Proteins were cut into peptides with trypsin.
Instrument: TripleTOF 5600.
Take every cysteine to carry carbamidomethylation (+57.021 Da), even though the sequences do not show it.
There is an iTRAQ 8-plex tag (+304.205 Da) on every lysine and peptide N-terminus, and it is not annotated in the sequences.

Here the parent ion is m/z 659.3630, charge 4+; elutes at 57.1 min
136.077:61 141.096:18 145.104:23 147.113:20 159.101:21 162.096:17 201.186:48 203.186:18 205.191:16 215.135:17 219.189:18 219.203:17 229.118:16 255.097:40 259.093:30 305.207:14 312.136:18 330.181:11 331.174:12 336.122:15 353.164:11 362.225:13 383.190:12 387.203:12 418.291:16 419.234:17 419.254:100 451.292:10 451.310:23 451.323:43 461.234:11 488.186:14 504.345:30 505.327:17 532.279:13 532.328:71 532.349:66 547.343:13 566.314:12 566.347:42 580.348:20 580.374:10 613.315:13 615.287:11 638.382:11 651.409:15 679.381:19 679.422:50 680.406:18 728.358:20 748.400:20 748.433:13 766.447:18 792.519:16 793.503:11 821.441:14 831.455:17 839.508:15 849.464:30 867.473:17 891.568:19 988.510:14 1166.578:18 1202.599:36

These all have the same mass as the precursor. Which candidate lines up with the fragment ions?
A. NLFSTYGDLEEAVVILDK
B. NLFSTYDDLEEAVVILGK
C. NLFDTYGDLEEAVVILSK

Answer: A

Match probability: 99%
Assigned peaks:
| m/z | ion |
|---|---|
| 451.323 | y1 |
| 566.347 | y2 |
| 679.422 | y3 |
| 792.519 | y4 |
| 891.568 | y5 |
| 419.254 | b1 |
| 532.349 | b2 |
| 766.447 | b4 |
| 867.473 | b5 |
| 1202.599 | b8 |
| 748.433 | b4-H2O |
| 849.464 | b5-H2O |
| 504.345 | a2 |
| 651.409 | a3 |
| 336.122 | internal YGD |
| 136.077 | imm. Y |